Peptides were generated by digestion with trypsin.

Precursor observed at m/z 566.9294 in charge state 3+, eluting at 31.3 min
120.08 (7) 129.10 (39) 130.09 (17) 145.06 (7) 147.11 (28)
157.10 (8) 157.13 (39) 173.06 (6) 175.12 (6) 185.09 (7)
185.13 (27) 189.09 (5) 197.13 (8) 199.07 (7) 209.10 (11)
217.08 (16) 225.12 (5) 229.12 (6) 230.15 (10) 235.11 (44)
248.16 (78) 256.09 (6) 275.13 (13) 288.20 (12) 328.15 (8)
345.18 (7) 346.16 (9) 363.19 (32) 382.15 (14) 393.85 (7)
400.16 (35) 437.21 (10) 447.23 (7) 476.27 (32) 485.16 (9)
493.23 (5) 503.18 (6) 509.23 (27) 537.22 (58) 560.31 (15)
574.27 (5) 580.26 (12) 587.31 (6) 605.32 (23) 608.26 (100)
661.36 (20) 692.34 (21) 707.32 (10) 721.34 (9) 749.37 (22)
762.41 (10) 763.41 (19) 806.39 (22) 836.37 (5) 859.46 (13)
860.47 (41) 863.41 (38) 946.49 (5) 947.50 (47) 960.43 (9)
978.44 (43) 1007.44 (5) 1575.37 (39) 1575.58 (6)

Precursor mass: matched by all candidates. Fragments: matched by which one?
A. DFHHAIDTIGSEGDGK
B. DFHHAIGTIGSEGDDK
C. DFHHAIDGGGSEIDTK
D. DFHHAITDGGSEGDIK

The answer is C. Totals of matched b and y ions: 8 for A, 7 for B, 16 for C and 6 for D.

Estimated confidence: 0.99
What each peak is:
129.10 → y1-H2O
130.09 → y1-NH3
145.06 → internal GS
147.11 → y1
157.13 → internal AI-CO
173.06 → internal DG
185.13 → internal AI
189.09 → internal SE-CO
199.07 → internal SE-H2O
209.10 → internal HA
217.08 → internal SE
229.12 → internal ID
230.15 → y2-H2O
235.11 → a2
248.16 → y2
275.13 → internal HH
345.18 → y3-H2O
346.16 → y3-NH3
363.19 → y3
382.15 → b3-H2O
400.16 → b3
437.21 → internal HAID
476.27 → y4
493.23 → internal FHHA
509.23 → a4
537.22 → b4
580.26 → a5
587.31 → y5-H2O
605.32 → y5
608.26 → b5
692.34 → y6
721.34 → b6
749.37 → y7
806.39 → y8
836.37 → b7
863.41 → y9
960.43 → y10-H2O
978.44 → y10
1007.44 → b10